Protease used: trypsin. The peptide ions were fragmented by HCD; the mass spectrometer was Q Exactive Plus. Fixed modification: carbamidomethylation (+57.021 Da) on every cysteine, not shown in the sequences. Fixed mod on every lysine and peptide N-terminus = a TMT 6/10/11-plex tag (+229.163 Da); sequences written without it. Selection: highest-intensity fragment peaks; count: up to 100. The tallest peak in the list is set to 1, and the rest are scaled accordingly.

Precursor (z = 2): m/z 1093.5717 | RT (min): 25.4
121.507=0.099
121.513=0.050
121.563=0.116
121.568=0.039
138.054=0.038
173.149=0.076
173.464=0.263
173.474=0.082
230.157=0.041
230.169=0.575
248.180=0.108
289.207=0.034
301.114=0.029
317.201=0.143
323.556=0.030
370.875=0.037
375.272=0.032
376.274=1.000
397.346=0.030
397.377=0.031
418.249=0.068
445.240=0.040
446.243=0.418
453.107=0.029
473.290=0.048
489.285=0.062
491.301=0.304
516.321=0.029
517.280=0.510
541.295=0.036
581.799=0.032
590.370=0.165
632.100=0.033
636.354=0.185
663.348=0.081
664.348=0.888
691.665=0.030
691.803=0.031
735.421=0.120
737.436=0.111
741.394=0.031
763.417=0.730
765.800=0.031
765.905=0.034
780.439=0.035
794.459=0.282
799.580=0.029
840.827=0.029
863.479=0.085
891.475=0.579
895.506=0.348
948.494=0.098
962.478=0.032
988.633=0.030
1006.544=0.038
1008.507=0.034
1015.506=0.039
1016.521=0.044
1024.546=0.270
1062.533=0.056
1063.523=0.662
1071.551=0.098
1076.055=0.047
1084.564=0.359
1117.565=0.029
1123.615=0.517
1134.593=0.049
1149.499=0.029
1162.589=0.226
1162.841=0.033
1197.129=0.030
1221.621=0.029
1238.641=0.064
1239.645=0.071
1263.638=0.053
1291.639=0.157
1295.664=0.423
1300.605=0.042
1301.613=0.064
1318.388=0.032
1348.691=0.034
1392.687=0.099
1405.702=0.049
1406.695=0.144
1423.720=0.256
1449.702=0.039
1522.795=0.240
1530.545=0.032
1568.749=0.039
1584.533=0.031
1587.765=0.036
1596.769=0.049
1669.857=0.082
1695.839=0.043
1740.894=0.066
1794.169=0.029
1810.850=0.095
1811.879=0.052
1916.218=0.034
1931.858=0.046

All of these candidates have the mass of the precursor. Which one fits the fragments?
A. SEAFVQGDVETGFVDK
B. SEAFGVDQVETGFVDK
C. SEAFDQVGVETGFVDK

A fits best.

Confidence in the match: 99%
Matched peaks:
ion	m/z
whole tag	230.17
a_1	289.21
internal QGD	301.11
b_1	317.20
y_1	376.27
a_2	418.25
b_2	446.24
y_2-H2O	473.29
a_3	489.29
y_2	491.30
b_3	517.28
y_3	590.37
a_4	636.35
b_4	664.35
a_5	735.42
y_4	737.44
b_5	763.42
y_5	794.46
a_6	863.48
b_6	891.48
y_6	895.51
b_7	948.49
y_7-H2O	1006.54
y_7	1024.55
b_8	1063.52
p-H2O^2+	1084.56
y_8	1123.62
a_9	1134.59
b_9	1162.59
y_9-NH3	1221.62
y_9	1238.64
y_9 iso1	1239.65
a_10	1263.64
b_10	1291.64
y_10	1295.66
b_11	1392.69
y_11-H2O	1405.70
y_11-NH3	1406.70
y_11	1423.72
b_12	1449.70
y_12	1522.80
b_13	1596.77
y_13	1669.86
b_14	1695.84
y_14	1740.89
b_15	1810.85